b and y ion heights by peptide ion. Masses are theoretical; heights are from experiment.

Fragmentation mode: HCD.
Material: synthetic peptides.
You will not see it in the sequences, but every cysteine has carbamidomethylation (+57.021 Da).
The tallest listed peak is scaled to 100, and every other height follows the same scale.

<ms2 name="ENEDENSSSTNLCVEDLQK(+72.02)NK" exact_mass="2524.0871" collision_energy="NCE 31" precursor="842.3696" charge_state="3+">
<mz_values>1320.519 1318.667 1207.435 1141.508 1132.977 1093.392 1045.552 992.344 946.484 905.312 818.280 817.441 731.248 702.414 617.205 589.330 523.280 488.162 461.272 261.156 244.093 147.113 131.081</mz_values>
<intensity_values>11 3 16 12 5 1 65 8 100 1 11 46 10 30 14 60 1 20 56 35 24 82 4</intensity_values>
<assignment>"b12" "y10" "b11" "y19^2+" "b19^2+" "b10" "y8" "b9" "y7" "b8" "b7" "y6" "b6" "y5" "b5" "y4" "y8^2+" "b4" "y3" "y2" "b2" "y1" "y2^2+"</assignment>
</ms2>

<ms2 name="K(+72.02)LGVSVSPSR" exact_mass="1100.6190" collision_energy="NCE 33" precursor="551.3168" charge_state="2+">
<mz_values>901.510 788.426 743.430 731.405 632.336 557.329 545.304 446.236 371.229 359.204 314.207 262.151 175.119</mz_values>
<intensity_values>26 100 8 12 53 10 9 15 21 14 63 5 81</intensity_values>
<assignment>"y9" "y8" "b7" "y7" "y6" "b5" "y5" "y4" "b3" "y3" "b2" "y2" "y1"</assignment>
</ms2>

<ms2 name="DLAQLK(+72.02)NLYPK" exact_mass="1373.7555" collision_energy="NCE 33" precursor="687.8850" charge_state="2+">
<mz_values>1146.652 1075.615 968.541 947.556 855.457 834.472 741.414 634.356 541.298 538.311 520.313 474.282 428.214 417.740 407.229 300.155 244.166 229.118 147.113</mz_values>
<intensity_values>24 26 6 50 4 51 4 24 5 3 7 3 11 2 38 25 100 85 33</intensity_values>
<assignment>"y9" "y8" "b8" "y7" "b7" "y6" "b6" "y5" "b5" "y8^2+" "y4" "y7^2+" "b4" "y6^2+" "y3" "b3" "y2" "b2" "y1"</assignment>
</ms2>

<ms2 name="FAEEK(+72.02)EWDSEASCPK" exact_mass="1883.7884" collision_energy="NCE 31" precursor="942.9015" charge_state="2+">
<mz_values>1394.575 1107.463 1079.446 806.357 677.314 662.272 562.265 496.722 477.198 348.155 244.166 219.113 147.113</mz_values>
<intensity_values>1 6 1 9 19 3 1 2 30 32 57 100 21</intensity_values>
<assignment>"b11" "b8" "y9" "b6" "b5" "b10^2+" "y5" "b7^2+" "b4" "b3" "y2" "b2" "y1"</assignment>
</ms2>

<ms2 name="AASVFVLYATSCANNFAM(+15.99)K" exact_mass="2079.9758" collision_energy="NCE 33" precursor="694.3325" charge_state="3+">
<mz_values>811.377 740.340 688.403 626.297 575.319 512.254 476.250 365.185 329.182 294.148 230.114 147.113 143.081</mz_values>
<intensity_values>89 100 23 55 32 52 20 84 18 63 76 59 93</intensity_values>
<assignment>"y7" "y6" "b7" "y5" "b6" "y4" "b5" "y3" "b4" "y2" "b3" "y1" "b2"</assignment>
</ms2>